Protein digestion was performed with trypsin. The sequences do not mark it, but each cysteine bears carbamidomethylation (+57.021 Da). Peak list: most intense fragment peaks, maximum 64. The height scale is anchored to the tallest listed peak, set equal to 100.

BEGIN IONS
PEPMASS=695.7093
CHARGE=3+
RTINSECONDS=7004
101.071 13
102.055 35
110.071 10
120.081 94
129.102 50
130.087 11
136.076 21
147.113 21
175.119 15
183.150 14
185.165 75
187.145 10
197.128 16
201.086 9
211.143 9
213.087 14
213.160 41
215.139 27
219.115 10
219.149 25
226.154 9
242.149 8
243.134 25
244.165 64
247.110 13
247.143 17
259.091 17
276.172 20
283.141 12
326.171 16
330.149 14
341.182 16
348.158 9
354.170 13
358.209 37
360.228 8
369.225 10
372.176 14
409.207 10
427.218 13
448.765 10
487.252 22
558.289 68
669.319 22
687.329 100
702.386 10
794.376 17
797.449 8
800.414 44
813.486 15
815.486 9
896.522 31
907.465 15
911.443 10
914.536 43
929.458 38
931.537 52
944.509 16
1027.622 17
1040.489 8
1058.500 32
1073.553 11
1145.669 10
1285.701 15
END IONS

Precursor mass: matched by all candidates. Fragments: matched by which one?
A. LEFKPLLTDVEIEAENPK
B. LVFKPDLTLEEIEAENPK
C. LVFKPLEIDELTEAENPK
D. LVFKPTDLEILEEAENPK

The peptide is LVFKPDLTLEEIEAENPK (B).

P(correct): 0.99
Annotated peaks:
102.055 → immonium E
120.081 → immonium F
129.102 → y1-H2O
130.087 → y1-NH3
147.113 → y1
185.165 → a2
187.145 → internal-LT-CO
197.128 → internal-LT-H2O
201.086 → internal-EA
213.087 → internal-PD
213.160 → b2
215.139 → internal-LT
219.149 → internal-VF-CO
226.154 → y2-H2O
243.134 → internal-LE
244.165 → y2
247.143 → internal-VF
259.091 → internal-EE
276.172 → internal-FK
326.171 → internal-PDL
341.182 → y3-NH3
358.209 → y3
360.228 → b3
372.176 → internal-LEE
427.218 → internal-PDLT
448.765 → b8-H2O++
487.252 → y4
558.289 → y5
669.319 → y6-H2O
687.329 → y6
800.414 → y7
813.486 → b7
896.522 → b8-H2O
911.443 → y8-H2O
914.536 → b8
929.458 → y8
1027.622 → b9
1040.489 → y9-H2O
1058.500 → y9
1285.701 → b11